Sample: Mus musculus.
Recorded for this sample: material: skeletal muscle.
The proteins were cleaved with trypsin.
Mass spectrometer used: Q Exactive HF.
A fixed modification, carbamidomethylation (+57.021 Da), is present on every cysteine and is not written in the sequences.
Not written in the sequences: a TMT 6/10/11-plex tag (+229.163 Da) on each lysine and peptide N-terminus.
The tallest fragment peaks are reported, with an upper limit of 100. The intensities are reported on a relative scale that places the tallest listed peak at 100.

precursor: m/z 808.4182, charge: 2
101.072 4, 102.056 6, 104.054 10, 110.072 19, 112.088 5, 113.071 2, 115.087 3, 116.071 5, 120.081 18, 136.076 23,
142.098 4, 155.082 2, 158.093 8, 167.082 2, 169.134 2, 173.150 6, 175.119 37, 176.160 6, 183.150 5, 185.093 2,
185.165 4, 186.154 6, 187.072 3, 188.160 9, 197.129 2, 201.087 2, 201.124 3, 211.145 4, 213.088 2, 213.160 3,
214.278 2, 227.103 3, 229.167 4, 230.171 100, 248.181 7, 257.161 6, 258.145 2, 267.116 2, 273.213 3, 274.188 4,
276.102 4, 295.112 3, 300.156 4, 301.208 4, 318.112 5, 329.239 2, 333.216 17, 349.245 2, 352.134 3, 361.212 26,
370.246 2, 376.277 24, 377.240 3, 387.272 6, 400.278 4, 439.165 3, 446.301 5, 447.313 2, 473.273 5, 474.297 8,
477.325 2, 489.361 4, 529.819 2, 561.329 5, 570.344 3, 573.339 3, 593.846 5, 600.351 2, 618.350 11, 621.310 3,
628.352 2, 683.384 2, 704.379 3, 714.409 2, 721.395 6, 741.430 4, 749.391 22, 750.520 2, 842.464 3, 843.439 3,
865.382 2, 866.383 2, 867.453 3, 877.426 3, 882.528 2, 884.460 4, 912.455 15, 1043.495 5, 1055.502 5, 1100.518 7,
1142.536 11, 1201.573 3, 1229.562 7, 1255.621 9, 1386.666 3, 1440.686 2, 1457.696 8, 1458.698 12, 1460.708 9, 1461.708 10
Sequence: MISGMYMGELVR (confident, 99%)
Modifications: only the fixed ones | Elemental formula: C67[13C]4H119N16[15N]O19S3 | Calculated monoisotopic mass: 1614.8135 Da | Error: +5.2 ppm | Cleavages seen: 11 of 11 | Source protein: Hexokinase-2 (Hk2, O08528) | Precursor neutral mass: 1614.822 Da
Peaks accounted for: 102.056 = imm. E, 104.054 = imm. M, 112.088 = imm. R-NH3, 136.076 = imm. Y, 158.093 = y1-NH3, 175.119 = y1, 230.171 = whole tag, 257.161 = y2-NH3, 258.145 = internal-ISG, 274.188 = y2, 276.102 = internal-SGM, 300.156 = internal-GEL, 318.112 = internal-MGE, 333.216 = a1, 352.134 = internal-GMY, 361.212 = b1, 370.246 = y3-NH3, 387.272 = y3, 439.165 = internal-SGMY, 446.301 = a2, 474.297 = b2, 561.329 = b3, 573.339 = y5, 618.350 = b4, 704.379 = y6, 721.395 = a5, 749.391 = b5, 884.460 = a6, 912.455 = b6, 1043.495 = b7, 1055.502 = y9, 1100.518 = b8, 1142.536 = y10, 1201.573 = a9, 1229.562 = b9, 1255.621 = y11